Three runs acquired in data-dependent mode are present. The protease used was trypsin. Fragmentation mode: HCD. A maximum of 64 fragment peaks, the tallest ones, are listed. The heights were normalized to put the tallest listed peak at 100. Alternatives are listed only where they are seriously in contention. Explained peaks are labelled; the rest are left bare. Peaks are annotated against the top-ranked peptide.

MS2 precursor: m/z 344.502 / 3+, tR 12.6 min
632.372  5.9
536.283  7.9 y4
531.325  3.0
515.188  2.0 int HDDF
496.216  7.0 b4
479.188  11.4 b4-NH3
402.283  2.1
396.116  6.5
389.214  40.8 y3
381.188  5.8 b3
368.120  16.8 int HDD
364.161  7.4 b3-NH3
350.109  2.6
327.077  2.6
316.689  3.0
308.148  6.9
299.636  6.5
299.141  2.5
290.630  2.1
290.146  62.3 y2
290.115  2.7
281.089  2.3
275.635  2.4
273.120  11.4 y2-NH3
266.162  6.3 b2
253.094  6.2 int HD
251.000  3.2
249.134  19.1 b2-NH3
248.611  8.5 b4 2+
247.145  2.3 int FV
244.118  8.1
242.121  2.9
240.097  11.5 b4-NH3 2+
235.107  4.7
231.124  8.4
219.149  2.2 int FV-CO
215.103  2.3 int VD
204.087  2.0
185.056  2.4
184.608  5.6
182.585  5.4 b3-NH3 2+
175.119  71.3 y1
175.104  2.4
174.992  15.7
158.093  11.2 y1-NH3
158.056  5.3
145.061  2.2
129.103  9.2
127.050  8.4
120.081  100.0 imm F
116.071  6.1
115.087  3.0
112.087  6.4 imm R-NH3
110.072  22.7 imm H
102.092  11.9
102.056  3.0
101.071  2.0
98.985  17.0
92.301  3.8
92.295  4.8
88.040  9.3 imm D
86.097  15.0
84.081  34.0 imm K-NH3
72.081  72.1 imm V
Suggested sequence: KHDDFVDR (prob. 99%)
Formula: C44H66N14O15 | Calculated monoisotopic mass: 1030.4832 Da | Intensity explained: 74% | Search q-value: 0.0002